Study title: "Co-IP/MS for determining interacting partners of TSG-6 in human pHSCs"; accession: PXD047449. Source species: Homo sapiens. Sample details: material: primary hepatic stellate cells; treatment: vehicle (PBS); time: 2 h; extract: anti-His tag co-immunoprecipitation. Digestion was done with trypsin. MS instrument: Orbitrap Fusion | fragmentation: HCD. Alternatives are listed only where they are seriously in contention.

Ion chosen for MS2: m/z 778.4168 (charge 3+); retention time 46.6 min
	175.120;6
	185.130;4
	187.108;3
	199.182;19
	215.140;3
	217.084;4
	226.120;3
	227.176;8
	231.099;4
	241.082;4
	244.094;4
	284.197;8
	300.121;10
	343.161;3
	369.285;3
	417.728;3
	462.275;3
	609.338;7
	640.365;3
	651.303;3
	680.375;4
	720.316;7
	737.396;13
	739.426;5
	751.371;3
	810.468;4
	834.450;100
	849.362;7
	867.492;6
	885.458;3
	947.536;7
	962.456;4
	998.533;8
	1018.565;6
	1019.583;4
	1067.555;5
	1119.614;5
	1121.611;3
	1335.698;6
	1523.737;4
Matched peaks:
mz,ion
175.120,y1 +R
462.275,y3 +K(cm)T
609.338,y4 +F
680.375,y5 +A
737.396,y6 +G
834.450,y7 +P
417.728,y7++
947.536,y8 +L
1018.565,y9 +A
1119.614,y10 +T
1335.698,y12 +SE
1523.737,y14 +GM
227.176,b2 +II
284.197,b3 +G
640.365,b6 +LDQ
739.426,b7 +V
810.468,b8 +A
867.492,b9 +G
998.533,b10 +M
1067.555,b11-H2O
199.182,a2
185.130,internal AL
217.084,internal SE
226.120,internal PGA
231.099,internal ET
244.094,internal DQ
343.161,internal DQV
Ranking:
* IIGLDQVAGMSETALPGAFK(cm)TR	75%
Precursor neutral mass: 2332.229 Da